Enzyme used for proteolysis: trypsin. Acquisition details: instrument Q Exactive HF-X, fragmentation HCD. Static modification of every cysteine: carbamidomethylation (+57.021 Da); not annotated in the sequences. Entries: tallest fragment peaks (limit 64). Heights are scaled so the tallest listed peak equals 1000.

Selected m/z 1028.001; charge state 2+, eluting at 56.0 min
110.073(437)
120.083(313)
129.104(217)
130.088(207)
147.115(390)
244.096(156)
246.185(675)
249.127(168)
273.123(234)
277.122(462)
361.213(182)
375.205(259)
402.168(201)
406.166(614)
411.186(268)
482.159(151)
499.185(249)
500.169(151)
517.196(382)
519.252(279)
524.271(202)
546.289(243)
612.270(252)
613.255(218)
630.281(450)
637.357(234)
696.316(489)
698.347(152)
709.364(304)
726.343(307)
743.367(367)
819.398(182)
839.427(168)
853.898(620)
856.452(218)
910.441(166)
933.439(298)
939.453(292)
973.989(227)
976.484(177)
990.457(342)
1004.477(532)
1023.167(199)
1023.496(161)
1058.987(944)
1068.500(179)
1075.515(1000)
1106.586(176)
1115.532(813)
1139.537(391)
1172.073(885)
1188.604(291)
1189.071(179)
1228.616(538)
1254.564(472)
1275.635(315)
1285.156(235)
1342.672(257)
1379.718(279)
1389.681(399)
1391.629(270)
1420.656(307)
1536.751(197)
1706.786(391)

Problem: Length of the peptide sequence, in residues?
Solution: A total of 18 residues.

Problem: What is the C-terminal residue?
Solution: That is arginine (R).

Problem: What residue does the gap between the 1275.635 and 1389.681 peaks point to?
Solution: The observed gap, 114.046, agrees with the residue mass of asparagine (N), 114.043.

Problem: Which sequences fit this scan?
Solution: FEELFNSIAANSDEIAER
Confidence: 0.99

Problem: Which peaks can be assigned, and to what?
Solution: Imm-F = 120.083, a2 = 249.127, ANS internal = 273.123, b2 = 277.122, y3 = 375.205, b3 = 406.166, b4 = 519.252, y7 = 819.398, y8 = 933.439, y9 = 1004.477, y10 = 1075.515, y11 = 1188.604, y12 = 1275.635, y13 = 1389.681, b13-H2O = 1420.656, y14 = 1536.751

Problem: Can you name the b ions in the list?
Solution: b2, b3 and b4.

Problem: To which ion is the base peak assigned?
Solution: The annotation at m/z 1075.515 is y10, which stands for the last 10 residues (AANSDEIAER), charge 1+.

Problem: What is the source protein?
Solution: DNA starvation/stationary phase protection protein (MX635_09865, A0AAW8RF10, Carnobacterium divergens), residues 45 to 62; the same sequence is also encoded elsewhere (other genes: 1).